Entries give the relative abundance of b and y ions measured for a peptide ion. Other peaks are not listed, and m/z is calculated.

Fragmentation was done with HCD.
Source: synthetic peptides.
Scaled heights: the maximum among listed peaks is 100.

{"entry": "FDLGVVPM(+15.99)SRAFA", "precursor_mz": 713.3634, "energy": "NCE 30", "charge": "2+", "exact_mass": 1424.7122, "mz": [237.123,263.103,376.187,398.195,433.208,447.729,464.262,532.277,551.294,582.316,631.345,698.329,795.382,894.450,993.519,1050.540,1163.624], "intensity": [1,20,5,10,16,3,2,23,3,2,6,2,100,41,8,18,3], "assignment": ["y2","b2","b3","y7^2","b4","y8^2","y4","b5","y5","y11^2","b6","y6","y7","y8","y9","y10","y11"]}

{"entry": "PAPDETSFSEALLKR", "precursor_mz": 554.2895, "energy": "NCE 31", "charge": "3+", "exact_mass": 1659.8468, "mz": [169.097,175.119,265.195,300.713,303.214,365.235,381.177,408.751,416.298,482.285,510.219,525.801,529.382,576.325,600.419,611.267,640.846,698.359,729.462,746.886,782.404,816.494,845.368,963.562,1050.594,1151.642,1280.684,1395.711], "intensity": [26,10,2,4,5,3,1,7,11,4,2,5,9,9,14,1,12,21,10,100,25,23,1,10,11,7,3,2], "assignment": ["b2","y1","y4^2","y5^2","y2","y6^2","b4","y7^2","y3","y8^2","b5","y9^2","y4","y10^2","y5","b6","y11^2","y12^2","y6","y13^2","y14^2","y7","b8","y8","y9","y10","y11","y12"]}

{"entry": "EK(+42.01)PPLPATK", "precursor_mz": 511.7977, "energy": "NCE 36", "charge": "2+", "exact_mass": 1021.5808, "mz": [147.113,248.160,300.155,313.697,319.198,362.224,416.250,529.334,626.387,723.440], "intensity": [8,8,16,4,3,25,59,5,23,100], "assignment": ["y1","y2","b2","y6^2","y3","y7^2","y4","y5","y6","y7"]}

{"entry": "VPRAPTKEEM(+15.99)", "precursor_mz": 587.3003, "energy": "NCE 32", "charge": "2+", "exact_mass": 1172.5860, "mz": [166.053,295.096,353.230,375.735,424.138,424.267,440.256,489.240,504.777,521.319,537.766,552.233,622.367,750.334,750.462,821.371,879.505,977.472,1008.547,1074.525], "intensity": [76,21,20,13,5,15,65,5,100,4,79,8,31,8,93,13,73,7,34,10], "assignment": ["y1","y2","b3","b7^2","y3","b4","b8^2","y8^2","b9^2","b5","y9^2","y4","b6","y6","b7","y7","b8","y8","b9","y9"]}

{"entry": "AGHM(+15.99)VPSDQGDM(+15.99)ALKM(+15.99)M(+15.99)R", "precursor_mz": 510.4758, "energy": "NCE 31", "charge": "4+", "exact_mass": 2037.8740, "mz": [129.066,175.119,256.618,266.125,305.144,322.154,348.660,355.688,391.207,406.174,413.160,464.724,469.190,470.203,509.892,512.229,522.238,550.748,597.285,609.281,614.778,672.291,696.313,710.369,715.807,764.334,781.406,811.340], "intensity": [2,5,6,19,13,2,6,2,6,10,49,11,11,5,11,100,8,49,10,5,19,20,5,6,17,5,2,5], "assignment": ["b2","y1","b5^2","b3","b6^2","y2","b7^2","y5^2","y6^2","b8^2","b4","y7^2","y3","b9^2","y13^3","b5","y8^2","y9^2","y4","b6","y10^2","y11^2","b7","y5","y12^2","y13^2","y6","b8"]}

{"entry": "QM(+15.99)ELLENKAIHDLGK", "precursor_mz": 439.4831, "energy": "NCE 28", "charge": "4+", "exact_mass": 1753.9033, "mz": [147.113,159.113,204.134,276.101,285.156,317.218,341.698,377.216,405.144,413.235,432.245,441.264,450.930,498.285,518.228,562.807,569.304,619.349,682.388,753.425], "intensity": [33,13,20,13,28,39,16,35,26,31,31,17,10,100,65,70,42,42,15,30], "assignment": ["y1","y3^2","y2","b2","y5^2","y3","y6^2","y7^2","b3","y11^3","y4","y8^2","y12^3","y9^2","b4","y10^2","y5","y11^2","y6","y7"]}